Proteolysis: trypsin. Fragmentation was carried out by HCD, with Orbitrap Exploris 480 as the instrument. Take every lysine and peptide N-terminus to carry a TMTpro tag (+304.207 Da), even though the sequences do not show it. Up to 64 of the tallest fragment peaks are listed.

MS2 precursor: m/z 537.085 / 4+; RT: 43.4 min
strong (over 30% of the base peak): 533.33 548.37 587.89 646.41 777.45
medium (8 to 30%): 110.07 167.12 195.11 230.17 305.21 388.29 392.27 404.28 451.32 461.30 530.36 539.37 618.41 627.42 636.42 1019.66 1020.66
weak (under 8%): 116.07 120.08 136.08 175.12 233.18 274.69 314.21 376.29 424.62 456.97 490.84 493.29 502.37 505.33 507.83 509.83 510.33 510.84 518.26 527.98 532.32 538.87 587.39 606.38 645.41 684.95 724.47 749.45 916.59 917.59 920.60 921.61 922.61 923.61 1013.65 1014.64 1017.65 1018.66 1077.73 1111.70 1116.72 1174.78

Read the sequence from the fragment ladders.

The precursor ion at m/z 537.085 carries charge 4+, so its neutral mass is 2144.311 Da.

From a start of water plus a proton (19.018), the y ions read from the C-terminal end:
y1 451.32: +432.30 = K(+304.21)
y2 548.37: +97.05 = P
y4 1077.73: +529.36 = a gap that could be K(+304.21) + P
y5 1174.78: +97.05 = P
Remainder from the last y ion to MH+: 970.54 = a stretch that the mass alone does not identify

From a start of one proton (1.007), the b ions read from the N-terminal end:
b1 404.28: +403.27 = V with the terminal +304.21
b2 533.33: +129.05 = E
b3 646.41: +113.08 = L/I
b4 777.45: +131.04 = M

Joining the ladders at b 777.45 and y 1174.78: 194.10 = a gap that could be G + H, or P + P

Together the steps give VELM<gap 194.10>P<gap 529.36>PK, with each open stretch written as its mass. L stands for leucine or isoleucine, which have the same mass.

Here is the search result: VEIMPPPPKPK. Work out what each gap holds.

Gap 194.10 -> PP (194.106)
Gap 529.36 -> PK[TMTpro] (529.355)
The peptide's calculated mass is 2144.321 Da.

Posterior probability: 99%
Ions assigned:
  533.33 b2
  646.41 b3
  587.89 y5++
  548.37 y2
  777.45 b4
  539.37 y4++
  404.28 b1
  392.27 y5+++
  305.21 tag ion
  636.42 y6++
  618.41 a3
  195.11 internal-PP
  530.36 y2-H2O
  451.32 y1
  167.12 internal-PP-CO
  627.42 internal-PPK
  505.33 a2
  376.29 a1
  274.69 y2++
  424.62 y6+++
  490.84 y3++
  724.47 internal-PPPK
  749.45 a4
  1174.78 y5
  1077.73 y4
  684.95 y7++
  456.97 y7+++